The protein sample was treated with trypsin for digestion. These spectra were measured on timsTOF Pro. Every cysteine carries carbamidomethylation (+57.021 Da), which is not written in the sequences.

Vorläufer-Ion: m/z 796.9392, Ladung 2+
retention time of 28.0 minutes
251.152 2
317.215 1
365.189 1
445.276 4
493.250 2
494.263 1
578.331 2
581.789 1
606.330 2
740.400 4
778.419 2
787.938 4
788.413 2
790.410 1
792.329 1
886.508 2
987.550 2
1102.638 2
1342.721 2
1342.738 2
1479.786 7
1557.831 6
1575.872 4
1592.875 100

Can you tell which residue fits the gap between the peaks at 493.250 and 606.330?
gap=113.080; residue=leucine or isoleucine (L/I); residue mass=113.084

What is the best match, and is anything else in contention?
- LHGGQLTAEQIAGVAK	confident, 99%

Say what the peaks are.
251.152,b2
317.215,y3
365.189,b4
445.276,y5
493.250,b5
606.330,b6
740.400,y15++
778.419,b8
787.938,p-H2O++
788.413,p-NH3++
886.508,y9
987.550,y10
1342.738,y14
1479.786,y15
1592.875,p

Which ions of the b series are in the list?
b2, b4, b5, b6 and b8.

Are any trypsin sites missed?
There are none.